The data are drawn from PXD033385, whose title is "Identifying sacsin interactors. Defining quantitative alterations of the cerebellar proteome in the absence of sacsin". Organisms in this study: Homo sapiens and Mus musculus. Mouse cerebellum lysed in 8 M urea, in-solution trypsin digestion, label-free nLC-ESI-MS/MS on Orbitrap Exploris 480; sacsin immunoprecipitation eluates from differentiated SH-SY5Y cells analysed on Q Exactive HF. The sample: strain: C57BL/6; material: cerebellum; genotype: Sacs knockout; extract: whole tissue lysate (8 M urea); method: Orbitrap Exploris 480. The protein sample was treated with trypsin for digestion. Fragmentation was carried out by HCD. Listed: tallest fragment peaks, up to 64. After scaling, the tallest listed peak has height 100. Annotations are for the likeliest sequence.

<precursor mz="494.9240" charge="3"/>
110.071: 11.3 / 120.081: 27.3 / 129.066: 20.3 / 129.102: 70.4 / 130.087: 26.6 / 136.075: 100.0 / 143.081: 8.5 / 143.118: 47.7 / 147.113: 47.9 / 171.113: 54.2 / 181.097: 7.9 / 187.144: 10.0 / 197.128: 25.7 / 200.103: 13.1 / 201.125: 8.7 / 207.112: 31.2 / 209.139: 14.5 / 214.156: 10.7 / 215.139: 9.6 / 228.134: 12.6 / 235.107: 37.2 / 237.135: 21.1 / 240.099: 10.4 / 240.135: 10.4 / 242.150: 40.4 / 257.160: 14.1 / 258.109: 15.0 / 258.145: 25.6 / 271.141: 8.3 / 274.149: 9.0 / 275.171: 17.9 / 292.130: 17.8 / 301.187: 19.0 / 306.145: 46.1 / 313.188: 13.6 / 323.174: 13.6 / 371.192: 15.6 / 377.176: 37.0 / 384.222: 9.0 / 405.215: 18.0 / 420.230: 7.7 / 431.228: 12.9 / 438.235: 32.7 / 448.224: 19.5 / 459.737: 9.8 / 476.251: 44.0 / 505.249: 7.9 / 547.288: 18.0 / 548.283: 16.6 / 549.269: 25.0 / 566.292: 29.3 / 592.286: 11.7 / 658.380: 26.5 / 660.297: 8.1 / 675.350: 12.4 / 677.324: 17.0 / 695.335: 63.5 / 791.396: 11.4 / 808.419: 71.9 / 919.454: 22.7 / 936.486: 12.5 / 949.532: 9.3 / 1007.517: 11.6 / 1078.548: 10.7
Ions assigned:
| m/z | ion |
|---|---|
| 147.113 | y1 |
| 275.171 | y2 |
| 438.235 | y3 |
| 566.292 | y4 |
| 695.335 | y5 |
| 808.419 | y6 |
| 936.486 | y7 |
| 1007.517 | y8 |
| 1078.548 | y9 |
| 171.113 | b2 |
| 242.150 | b3 |
| 405.215 | b4 |
| 476.251 | b5 |
| 547.288 | b6 |
| 675.350 | b7 |
| 129.102 | y1-18 |
| 130.087 | y1-17 |
| 257.160 | y2-18 |
| 258.145 | y2-17 |
| 548.283 | y4-18 |
| 549.269 | y4-17 |
| 677.324 | y5-18 |
| 791.396 | y6-17 |
| 919.454 | y7-17 |
| 459.737 | y7-18^2+ |
| 143.118 | a2 |
| 214.156 | a3 |
| 143.081 | AA internal |
| 200.103 | AQ internal |
| 207.112 | AY-28 internal |
| 235.107 | AY internal |
| 240.099 | EQ-18 internal |
| 258.109 | EQ internal |
| 271.141 | AAQ internal |
| 292.130 | QY internal |
| 306.145 | AAY internal |
| 313.188 | AQL internal |
| 371.192 | QLE internal |
| 384.222 | AAQL internal |
| 136.075 | Imm-Y |
Candidate sequences:
1) VAAYAAQLEQYQK (confident)
Modified residues: none; Formula: C67H103N17O21; Cleavages seen: 11 of 12; Protein: Beta-soluble NSF attachment protein (NAPB, Q9H115); Residues: 168-180; Organism: Homo sapiens; Measured neutral mass: 1481.750 Da; Residues whose order the peaks leave open: V1-A2
Probable co-eluting peptide: HVPGGGSVQIVYKPVDLSK/4 at m/z 495.78, with b2 237.135, b6 505.249, b7 592.286, y6 658.380, y8 949.532